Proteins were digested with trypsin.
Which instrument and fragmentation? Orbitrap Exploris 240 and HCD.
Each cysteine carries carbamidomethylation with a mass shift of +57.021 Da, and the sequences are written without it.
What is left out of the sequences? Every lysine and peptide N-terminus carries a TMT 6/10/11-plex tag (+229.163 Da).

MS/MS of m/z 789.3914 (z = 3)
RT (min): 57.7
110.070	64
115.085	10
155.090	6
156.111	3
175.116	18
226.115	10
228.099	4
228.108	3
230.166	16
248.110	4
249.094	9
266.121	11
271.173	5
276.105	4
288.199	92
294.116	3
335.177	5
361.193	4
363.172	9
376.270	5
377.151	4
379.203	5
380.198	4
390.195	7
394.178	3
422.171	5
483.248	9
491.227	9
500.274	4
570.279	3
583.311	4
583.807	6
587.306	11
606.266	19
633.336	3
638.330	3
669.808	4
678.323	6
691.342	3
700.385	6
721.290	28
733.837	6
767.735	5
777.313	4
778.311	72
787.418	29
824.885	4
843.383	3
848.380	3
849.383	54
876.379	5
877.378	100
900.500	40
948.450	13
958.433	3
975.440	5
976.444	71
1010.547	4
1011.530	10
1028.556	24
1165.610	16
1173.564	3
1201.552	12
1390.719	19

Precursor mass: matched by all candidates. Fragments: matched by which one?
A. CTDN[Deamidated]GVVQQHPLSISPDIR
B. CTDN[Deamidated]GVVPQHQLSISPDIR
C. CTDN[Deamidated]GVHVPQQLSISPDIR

The answer is CTDN[Deamidated]GVVPQHQLSISPDIR, option B.

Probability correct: 0.99
Fragment ions: 110.070 H immonium, 175.116 y1, 226.115 PQ internal, 230.166 whole tag, 266.121 QH internal, 271.173 y2-17, 288.199 y2, 363.172 PQH internal, 379.203 HQL internal, 390.195 b1, 394.178 QHQ internal, 483.248 y4-17, 491.227 PQHQ internal, 500.274 y4, 570.279 y5-17, 583.311 y10^2, 587.306 y5, 606.266 b3, 638.330 y11-18^2, 669.808 b10^2, 691.342 PQHQLS internal, 700.385 y6, 721.290 b4, 733.837 b11^2, 778.311 b5, 787.418 y7, 824.885 b13-18^2, 849.383 a6, 877.378 b6, 900.500 y8, 948.450 a7, 958.433 b7-18, 976.444 b7, 1010.547 y9-18, 1011.530 y9-17, 1028.556 y9, 1165.610 y10, 1173.564 a9, 1201.552 b9, 1390.719 y12